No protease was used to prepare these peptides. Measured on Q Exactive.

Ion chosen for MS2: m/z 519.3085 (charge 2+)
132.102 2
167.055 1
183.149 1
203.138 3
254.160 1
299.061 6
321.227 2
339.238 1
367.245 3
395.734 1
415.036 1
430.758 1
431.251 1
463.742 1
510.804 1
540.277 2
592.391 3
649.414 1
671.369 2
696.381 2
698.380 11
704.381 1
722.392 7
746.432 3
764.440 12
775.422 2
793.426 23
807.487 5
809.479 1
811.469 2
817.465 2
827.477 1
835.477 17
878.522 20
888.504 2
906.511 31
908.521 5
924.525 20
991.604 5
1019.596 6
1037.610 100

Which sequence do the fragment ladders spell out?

For the precursor at m/z 519.3085 in charge state 2+, the neutral mass is 1036.602 Da.

The y ladder begins at 19.018 (water plus a proton) and is read from the C-terminus:
y1 132.102: +113.084 = L/I
y2 203.138: +71.036 = A
y? 671.369: +468.231 = residues not identified by this step
y? 827.477: +156.108 = R
y? 924.525: +97.048 = P
What is left from the last y ion to MH+: 113.08 = L/I

b series read N-terminus first; origin at a proton (1.007):
b? 367.245: +366.238 = residues not identified by this step
b? 592.391: +225.146 = possibly K + P
b? 649.414: +57.023 = G
b? 764.440: +115.026 = D
b? 835.477: +71.037 = A
b? 906.511: +71.034 = A
Remaining mass between the last b ion and MH+ - H2O: 113.09 = L/I

These steps get as far as LPR<gap 225.146>GDAAL, leaving the gaps open. Leu and Ile weigh the same, so both are written L.

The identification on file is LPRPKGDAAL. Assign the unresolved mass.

225.146 Da is PK, whose residues add up to 225.148.
Its calculated mass is 1036.603 Da, and the precursor gives 1036.602.

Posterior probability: 99%
Explained peaks: y1 = 132.10, y2 = 203.14, y7 = 671.37, y8 = 827.48, y9 = 924.53, b3 = 367.25, b5 = 592.39, b6 = 649.41, b7 = 764.44, b8 = 835.48, b9 = 906.51, b7-H2O = 746.43, b8-H2O = 817.47, b9-H2O = 888.50, a2 = 183.15, a8 = 807.49, a9 = 878.52, precursor = 1037.61, PKGDAA internal = 540.28